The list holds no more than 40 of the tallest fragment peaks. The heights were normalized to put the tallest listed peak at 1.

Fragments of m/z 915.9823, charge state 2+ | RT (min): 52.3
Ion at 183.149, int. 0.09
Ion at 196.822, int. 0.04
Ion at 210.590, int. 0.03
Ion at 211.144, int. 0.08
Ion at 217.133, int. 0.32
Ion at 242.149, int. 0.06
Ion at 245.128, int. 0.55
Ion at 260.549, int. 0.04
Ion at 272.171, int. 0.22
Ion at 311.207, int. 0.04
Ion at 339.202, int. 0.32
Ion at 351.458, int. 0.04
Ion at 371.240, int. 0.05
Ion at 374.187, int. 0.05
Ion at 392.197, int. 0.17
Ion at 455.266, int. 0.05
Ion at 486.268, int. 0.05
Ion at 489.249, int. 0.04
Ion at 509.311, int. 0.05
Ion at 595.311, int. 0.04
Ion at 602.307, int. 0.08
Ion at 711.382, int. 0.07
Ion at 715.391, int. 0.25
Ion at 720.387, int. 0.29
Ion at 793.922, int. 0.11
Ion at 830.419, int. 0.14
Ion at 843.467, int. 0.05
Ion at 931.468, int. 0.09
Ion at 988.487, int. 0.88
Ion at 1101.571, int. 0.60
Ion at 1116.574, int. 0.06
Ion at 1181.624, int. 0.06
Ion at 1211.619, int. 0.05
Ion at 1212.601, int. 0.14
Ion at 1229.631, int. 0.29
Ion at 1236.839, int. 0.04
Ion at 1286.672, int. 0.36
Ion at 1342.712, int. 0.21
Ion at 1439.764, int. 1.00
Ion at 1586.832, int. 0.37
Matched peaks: 272.171 (y2 +PR), 371.240 (y3 +V), 602.307 (y5 +C[Carbamidomethyl]A), 715.391 (y6 +I), 830.419 (y7 +D), 931.468 (y8 +T), 988.487 (y9 +G), 1101.571 (y10 +L), 1229.631 (y11 +Q), 1342.712 (y12 +L), 1439.764 (y13 +P), 720.387 (y13^2), 1586.832 (y14 +F), 793.922 (y14^2), 245.128 (b2 +FP), 392.197 (b3 +F), 489.249 (b4 +P), 843.467 (b7 +LQL), 1116.574 (b10 +GTD), 1211.619 (y11-18), 1212.601 (y11-17), 711.382 (y13-18^2), 374.187 (b3-18), 217.133 (a2), 183.149 (internal-PL-28), 211.144 (internal-PL), 242.149 (internal-LQ), 339.202 (internal-PLQ), 455.266 (internal-PFPL), 486.268 (internal-FPLQ), 509.311 (internal-PLQLG)
Assignment: FPFPLQLGTDIC[Carbamidomethyl]AVPR - 99%
Modified residues: carbamidomethylation on C12
Theoretical neutral mass: 1829.9498 Da
Precursor error: +0.1 ppm
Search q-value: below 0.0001
Organism: Chaetomium thermophilum
Precursor neutral mass: 1829.950 Da
Order not fixed by the main ion series: F1-P2, C12-A13, P15-R16

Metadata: The sample under study is from Thermochaetoides thermophila. Purified complex I reduced with TCEP, alkylated with IAA, digested on S-Trap, C18 desalted; nanoLC on 50 cm C18 column, 45 min gradient, Orbitrap Fusion Lumos data-dependent HCD. Experimental condition: material: purified mitochondrial complex I. Proteins were cut into peptides with trypsin. Note that the data were acquired on Orbitrap Fusion Lumos with HCD fragmentation.